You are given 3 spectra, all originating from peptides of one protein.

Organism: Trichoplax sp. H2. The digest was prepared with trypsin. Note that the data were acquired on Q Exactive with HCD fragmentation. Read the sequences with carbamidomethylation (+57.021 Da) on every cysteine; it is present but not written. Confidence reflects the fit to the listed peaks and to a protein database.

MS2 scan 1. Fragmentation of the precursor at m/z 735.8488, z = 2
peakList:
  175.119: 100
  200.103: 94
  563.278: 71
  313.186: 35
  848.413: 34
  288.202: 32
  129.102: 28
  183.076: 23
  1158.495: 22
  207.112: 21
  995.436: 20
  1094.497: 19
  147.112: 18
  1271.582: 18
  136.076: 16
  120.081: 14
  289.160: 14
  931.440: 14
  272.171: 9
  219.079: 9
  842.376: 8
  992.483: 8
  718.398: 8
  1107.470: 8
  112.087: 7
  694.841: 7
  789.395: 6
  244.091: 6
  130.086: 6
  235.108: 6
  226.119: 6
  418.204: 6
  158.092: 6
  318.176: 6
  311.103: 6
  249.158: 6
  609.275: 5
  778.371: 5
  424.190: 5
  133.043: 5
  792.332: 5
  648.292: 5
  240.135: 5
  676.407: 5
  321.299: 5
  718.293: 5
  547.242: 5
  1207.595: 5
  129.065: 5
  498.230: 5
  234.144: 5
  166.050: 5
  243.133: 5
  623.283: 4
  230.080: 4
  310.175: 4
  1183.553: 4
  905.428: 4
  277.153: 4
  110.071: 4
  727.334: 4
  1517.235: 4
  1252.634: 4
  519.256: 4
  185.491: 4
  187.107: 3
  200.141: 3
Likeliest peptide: AQLYM(ox)LSTEEGGR (0.99)
Ions assigned: 112.087 (imm R-NH3) | 136.076 (imm Y) | 158.092 (y1-NH3+) | 175.119 (y1+) | 183.076 (b2-NH3+) | 200.103 (b2+) | 244.091 (internal EGG) | 249.158 (internal LY-CO) | 277.153 (internal LY) | 289.160 (y3+) | 311.103 (internal YM(ox)) | 313.186 (b3+) | 418.204 (y4+) | 424.190 (internal LYM(ox)) | 498.230 (y9++) | 547.242 (y5+) | 623.283 (b5+) | 648.292 (y6+) | 718.293 (y7-NH3+) | 727.334 (parent-NH3++) | 848.413 (y8+) | 931.440 (y9-CH4SO+) | 995.436 (y9+) | 1158.495 (y10+) | 1207.595 (y11-CH4SO+) | 1271.582 (y11+)

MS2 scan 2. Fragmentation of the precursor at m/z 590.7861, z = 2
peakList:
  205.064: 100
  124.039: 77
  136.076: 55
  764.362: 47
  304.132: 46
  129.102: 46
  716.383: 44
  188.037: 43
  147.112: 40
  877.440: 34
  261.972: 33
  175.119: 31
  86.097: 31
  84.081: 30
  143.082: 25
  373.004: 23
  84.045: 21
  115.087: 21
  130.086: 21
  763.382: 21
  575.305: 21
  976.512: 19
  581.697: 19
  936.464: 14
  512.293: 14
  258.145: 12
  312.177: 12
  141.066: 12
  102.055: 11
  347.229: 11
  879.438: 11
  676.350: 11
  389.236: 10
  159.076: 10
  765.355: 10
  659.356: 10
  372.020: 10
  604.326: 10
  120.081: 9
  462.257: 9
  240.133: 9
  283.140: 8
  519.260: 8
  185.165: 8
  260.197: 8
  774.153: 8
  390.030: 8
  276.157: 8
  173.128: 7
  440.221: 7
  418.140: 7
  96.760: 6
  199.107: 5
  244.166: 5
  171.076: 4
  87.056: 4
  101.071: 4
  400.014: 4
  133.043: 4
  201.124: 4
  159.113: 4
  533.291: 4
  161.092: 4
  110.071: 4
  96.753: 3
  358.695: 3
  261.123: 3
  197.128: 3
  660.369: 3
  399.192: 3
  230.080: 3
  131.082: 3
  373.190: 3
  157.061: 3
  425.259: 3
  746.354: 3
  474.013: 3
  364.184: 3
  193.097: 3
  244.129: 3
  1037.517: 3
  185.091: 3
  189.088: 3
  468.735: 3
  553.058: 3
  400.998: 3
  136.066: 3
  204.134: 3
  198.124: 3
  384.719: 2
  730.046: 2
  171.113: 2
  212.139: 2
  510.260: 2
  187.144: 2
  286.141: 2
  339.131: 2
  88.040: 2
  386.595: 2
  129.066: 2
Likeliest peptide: GM(ox)VLCAADTVK (0.99)
Ions assigned: 84.081 (imm K-NH3) | 86.097 (imm L/I) | 88.040 (imm D) | 129.102 (y1-H2O+) | 130.086 (y1-NH3+) | 133.043 (imm C(cam)) | 141.066 (b2-CH4SO+) | 147.112 (y1+) | 205.064 (b2+) | 240.133 (b3-CH4SO+) | 258.145 (y5-H2O++) | 304.132 (b3+) | 347.229 (y3+) | 373.190 (internal VLC) | 418.140 (internal CAAD) | 462.257 (y4+) | 533.291 (y5+) | 604.326 (y6+) | 746.354 (y7-H2O+) | 764.362 (y7+) | 877.440 (y8+) | 976.512 (y9+)
Apparently also in the isolation window: AATGYGFSIHR/2 at m/z 590.30, with 143.082 (b2+) | 175.119 (y1+) | 244.129 (b3+) | 312.177 (y2+) | 425.259 (y3+) | 512.293 (y4+) | 716.383 (y6+) | 936.464 (y8+) | 1037.517 (y9+)

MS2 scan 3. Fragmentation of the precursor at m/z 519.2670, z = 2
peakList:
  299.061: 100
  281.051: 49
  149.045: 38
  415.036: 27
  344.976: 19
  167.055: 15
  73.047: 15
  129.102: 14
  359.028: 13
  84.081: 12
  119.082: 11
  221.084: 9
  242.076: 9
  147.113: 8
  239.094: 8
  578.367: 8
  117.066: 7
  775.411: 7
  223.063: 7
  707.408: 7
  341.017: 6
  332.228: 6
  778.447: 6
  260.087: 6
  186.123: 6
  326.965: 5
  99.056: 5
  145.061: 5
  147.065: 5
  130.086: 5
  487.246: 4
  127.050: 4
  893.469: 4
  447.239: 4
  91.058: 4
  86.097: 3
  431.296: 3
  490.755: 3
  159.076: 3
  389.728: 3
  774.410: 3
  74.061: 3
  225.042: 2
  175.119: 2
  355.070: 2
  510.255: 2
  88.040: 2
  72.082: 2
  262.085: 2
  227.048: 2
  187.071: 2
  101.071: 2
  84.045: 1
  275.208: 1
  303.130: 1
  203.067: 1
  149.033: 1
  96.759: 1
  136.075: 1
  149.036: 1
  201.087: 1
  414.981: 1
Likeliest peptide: GSDAEFVGKK (0.99)
Ions assigned: 72.082 (imm V) | 84.045 (imm E-H2O) | 84.081 (imm K-NH3) | 88.040 (imm D) | 117.066 (a2+) | 127.050 (b2-H2O+) | 129.102 (y1-H2O+) | 130.086 (y1-NH3+) | 145.061 (b2+) | 147.113 (y1+) | 242.076 (b3-H2O+) | 260.087 (b3+) | 275.208 (y2+) | 332.228 (y3+) | 389.728 (y7++) | 431.296 (y4+) | 447.239 (y8++) | 490.755 (y9++) | 510.255 (parent-H2O++) | 578.367 (y5+) | 707.408 (y6+) | 778.447 (y7+) | 893.469 (y8+)

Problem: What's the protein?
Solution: Elongation factor Tu (TRIADDRAFT_63365, B3S4D9, Trichoplax adhaerens).

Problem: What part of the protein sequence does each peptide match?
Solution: GSDAEFVGKK (255-264), GMVLCAADTVK (305-315), AQLYMLSTEEGGR (322-334).

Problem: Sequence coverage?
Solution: Coverage 8% (34/409 residues).